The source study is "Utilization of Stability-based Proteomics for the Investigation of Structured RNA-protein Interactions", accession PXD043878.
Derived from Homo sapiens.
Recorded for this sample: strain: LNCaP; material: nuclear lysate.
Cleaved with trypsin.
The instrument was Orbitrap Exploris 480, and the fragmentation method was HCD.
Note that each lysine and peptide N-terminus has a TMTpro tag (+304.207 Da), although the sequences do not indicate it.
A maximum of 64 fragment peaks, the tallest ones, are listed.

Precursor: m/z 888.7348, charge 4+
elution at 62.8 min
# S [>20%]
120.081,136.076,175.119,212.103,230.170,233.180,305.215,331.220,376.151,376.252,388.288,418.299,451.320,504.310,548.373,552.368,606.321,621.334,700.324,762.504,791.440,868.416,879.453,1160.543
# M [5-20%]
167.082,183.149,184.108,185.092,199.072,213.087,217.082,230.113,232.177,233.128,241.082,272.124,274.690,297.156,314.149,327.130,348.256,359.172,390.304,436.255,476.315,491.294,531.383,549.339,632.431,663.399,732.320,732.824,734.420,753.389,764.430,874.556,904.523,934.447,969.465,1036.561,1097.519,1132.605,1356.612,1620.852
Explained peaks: 175.119: y1; 934.447: y8; 1160.543: y10; 418.299: b1; 531.383: b2; 632.431: b3; 874.556: b5; 230.113: y4-NH3++; 390.304: a1; 136.076: immonium Y; 305.215: cleaved tag
Best match: LITLEEEMTKYKPESEELTAER
P(correct): 0.90
Formula: C138[13C]21H262N30[15N]6O51S; Monoisotopic mass: 3550.9262 Da; Mass error: -4.5 ppm; Matched intensity: 23%; Protein: Protein disulfide-isomerase (P4HB, P07237); Protein positions: 317-338; Order not shown by the fragments: L4-E5, E6-K12, P13-E14, S15-E21